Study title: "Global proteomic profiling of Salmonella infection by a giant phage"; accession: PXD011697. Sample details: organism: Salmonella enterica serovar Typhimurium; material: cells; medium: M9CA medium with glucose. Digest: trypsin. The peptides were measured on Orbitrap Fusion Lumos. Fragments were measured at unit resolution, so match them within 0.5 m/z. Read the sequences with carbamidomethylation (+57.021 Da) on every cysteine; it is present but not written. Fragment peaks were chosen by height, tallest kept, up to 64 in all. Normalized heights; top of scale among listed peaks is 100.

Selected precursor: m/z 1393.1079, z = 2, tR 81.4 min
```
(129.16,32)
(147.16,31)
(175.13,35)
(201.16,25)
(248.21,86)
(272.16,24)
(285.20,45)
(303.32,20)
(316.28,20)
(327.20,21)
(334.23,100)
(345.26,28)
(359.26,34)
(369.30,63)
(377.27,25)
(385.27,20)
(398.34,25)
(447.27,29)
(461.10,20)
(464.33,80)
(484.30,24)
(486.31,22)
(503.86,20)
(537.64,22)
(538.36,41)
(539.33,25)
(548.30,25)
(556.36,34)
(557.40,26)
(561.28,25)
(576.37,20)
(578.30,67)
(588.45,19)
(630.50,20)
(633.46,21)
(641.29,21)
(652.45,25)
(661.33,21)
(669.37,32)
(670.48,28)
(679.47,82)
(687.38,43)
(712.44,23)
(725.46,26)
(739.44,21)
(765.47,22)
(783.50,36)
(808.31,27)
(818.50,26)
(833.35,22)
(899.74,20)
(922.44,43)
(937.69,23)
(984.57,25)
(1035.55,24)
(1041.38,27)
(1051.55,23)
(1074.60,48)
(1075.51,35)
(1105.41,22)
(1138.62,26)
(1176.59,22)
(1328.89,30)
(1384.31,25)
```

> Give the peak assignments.
b3	334.23
y2	248.21
y6	679.47
y4	464.33
y5	578.30
b6-NH3	687.38
y8	922.44
y3-H2O	359.26
y1-H2O	129.16
y1	147.16
b4	447.27
y7	808.31
y12++	725.46
b2-H2O	201.16
parent-H2O++	1384.31
y3	377.27
a5	548.30
y5-NH3	561.28
y9	1035.55
b7	833.35
b9-NH3	1105.41
y6-H2O	661.33
b3-H2O	316.28
b5	576.37

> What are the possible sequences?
{"SMDLEQECETLREELNETNSETK": "almost certain, 99%"}